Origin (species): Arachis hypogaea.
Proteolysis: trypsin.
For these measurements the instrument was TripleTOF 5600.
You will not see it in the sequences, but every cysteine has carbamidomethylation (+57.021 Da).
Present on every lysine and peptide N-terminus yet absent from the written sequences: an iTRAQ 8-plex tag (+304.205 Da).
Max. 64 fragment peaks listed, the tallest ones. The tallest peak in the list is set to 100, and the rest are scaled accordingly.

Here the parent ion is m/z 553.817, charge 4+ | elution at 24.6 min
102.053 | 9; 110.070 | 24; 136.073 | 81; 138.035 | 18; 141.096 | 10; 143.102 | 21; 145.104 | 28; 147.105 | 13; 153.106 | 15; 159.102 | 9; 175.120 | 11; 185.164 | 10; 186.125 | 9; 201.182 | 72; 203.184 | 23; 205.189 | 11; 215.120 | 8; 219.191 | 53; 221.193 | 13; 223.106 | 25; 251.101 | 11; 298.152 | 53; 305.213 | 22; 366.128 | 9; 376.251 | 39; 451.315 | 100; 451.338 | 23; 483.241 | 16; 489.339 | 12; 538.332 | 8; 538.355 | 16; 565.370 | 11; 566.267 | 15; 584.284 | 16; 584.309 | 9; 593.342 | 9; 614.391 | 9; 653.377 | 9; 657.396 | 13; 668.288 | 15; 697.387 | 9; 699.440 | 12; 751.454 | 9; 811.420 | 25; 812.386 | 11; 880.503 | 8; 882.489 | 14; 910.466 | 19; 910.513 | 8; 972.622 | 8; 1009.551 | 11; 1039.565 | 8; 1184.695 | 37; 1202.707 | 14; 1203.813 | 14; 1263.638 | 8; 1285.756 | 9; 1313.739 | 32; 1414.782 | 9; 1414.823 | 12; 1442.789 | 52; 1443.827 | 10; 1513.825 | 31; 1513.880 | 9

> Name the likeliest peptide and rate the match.
ALLDRVPDEEAFTK (near certain)

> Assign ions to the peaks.
mz,ion
451.315,y1+ +K
699.440,y3+ +FT
376.251,b1+ +A
489.339,b2+ +L
972.622,b6+
1184.695,b8+ +PD
1313.739,b9+ +E
1442.789,b10+ +E
1513.825,b11+ +A
882.489,y5-NH3+
1285.756,a9+
305.213,tag ion

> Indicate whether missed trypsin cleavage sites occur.
1, namely after R5.